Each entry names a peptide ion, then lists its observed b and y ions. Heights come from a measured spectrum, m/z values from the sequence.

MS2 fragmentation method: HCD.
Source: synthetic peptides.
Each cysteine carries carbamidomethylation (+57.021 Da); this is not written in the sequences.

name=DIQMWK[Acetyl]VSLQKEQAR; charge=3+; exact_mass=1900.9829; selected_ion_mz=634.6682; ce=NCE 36
m/e|Relative intensity|label
959.527|1000|y(8)
1058.595|730|y(9)
357.177|320|b(3)
631.352|310|y(5)
229.118|290|b(2)
614.854|290|y(10)++
759.411|270|y(6)
1228.701|260|y(10)
872.495|240|y(7)
503.257|230|y(4)
175.119|200|y(1)
707.894|200|y(11)++
480.267|190|y(8)++
374.215|150|y(3)
828.924|140|b(13)++
773.414|120|y(12)++
529.801|100|y(9)++
1414.780|70|y(11)
436.751|40|y(7)++
837.443|40|y(13)++
$$$$

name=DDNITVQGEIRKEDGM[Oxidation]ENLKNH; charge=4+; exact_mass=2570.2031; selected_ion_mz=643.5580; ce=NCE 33
m/e|Relative intensity|label
156.077|1000|y(1)
345.104|940|b(3)
231.061|700|b(2)
270.120|430|y(2)
705.348|420|y(18)+++
638.643|380|y(16)+++
671.665|260|y(17)+++
893.431|240|y(15)++
957.460|240|y(16)++
595.956|140|y(15)+++
958.441|130|y(8)
398.215|120|y(3)
458.188|110|b(4)
625.342|80|y(5)
743.043|70|y(19)+++
479.724|60|y(8)++
511.299|50|y(4)
754.384|50|y(6)
800.399|50|y(13)++
1006.995|50|y(17)++
1057.518|50|y(18)++
559.236|40|b(5)
533.935|30|y(13)+++
621.310|30|b(11)++
781.057|30|y(20)+++
864.920|30|y(14)++
537.238|20|y(9)++
743.857|20|y(12)++
807.392|20|b(14)++
252.133|10|y(6)+++
313.174|10|y(5)++
377.696|10|y(6)++
451.213|10|y(7)++
606.616|10|b(16)+++
749.878|10|b(13)++
1073.468|10|y(9)
$$$$

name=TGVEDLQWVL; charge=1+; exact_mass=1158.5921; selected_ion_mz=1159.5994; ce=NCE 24
m/e|Relative intensity|label
1028.505|1000|b(9)
929.436|800|b(8)
743.357|490|b(7)
615.298|150|b(6)
545.308|130|y(4)
502.214|60|b(5)
387.187|20|b(4)
658.392|20|y(5)
902.462|10|y(7)
$$$$

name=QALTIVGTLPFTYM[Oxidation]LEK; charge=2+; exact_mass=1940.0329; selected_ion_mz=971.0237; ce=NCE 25
m/e|Relative intensity|label
1044.507|1000|y(8)
1315.660|910|y(11)
1414.729|650|y(12)
313.187|290|b(3)
414.235|280|b(4)
527.319|230|b(5)
626.387|210|b(6)
1258.639|210|y(10)
1157.591|200|y(9)
1527.813|160|y(13)
200.103|140|b(2)
1628.860|130|y(14)
784.456|70|b(8)
897.540|70|b(9)
683.409|60|b(7)
800.386|60|y(6)
536.275|50|y(4)
699.338|50|y(5)
389.239|40|y(3)
147.113|20|y(1)
276.155|20|y(2)
947.454|20|y(7)
1741.944|20|y(15)
$$$$

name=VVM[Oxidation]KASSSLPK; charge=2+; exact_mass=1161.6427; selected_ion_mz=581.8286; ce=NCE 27
m/e|Relative intensity|label
482.760|1000|y(9)++
244.166|929|y(2)
689.383|428|y(7)
532.294|357|y(10)++
817.478|357|y(8)
919.492|357|b(9)
964.513|286|y(9)
346.180|214|b(3)
199.144|143|b(2)
618.346|143|y(6)
545.312|71|b(5)
$$$$

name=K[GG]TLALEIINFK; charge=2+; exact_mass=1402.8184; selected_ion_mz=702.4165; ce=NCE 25
m/e|Relative intensity|label
1060.640|1000|y(9)
947.556|670|y(8)
876.519|490|y(7)
344.193|430|b(2)
763.435|390|y(6)
457.277|370|b(3)
408.224|280|y(3)
528.314|280|b(4)
641.398|260|b(5)
1161.688|220|y(10)
521.308|210|y(4)
996.609|200|b(8)
634.392|190|y(5)
883.525|180|b(7)
770.441|160|b(6)
294.181|120|y(2)
1110.652|100|b(9)
147.113|70|y(1)
1257.720|70|b(10)
555.830|30|b(9)++
629.364|30|b(10)++
$$$$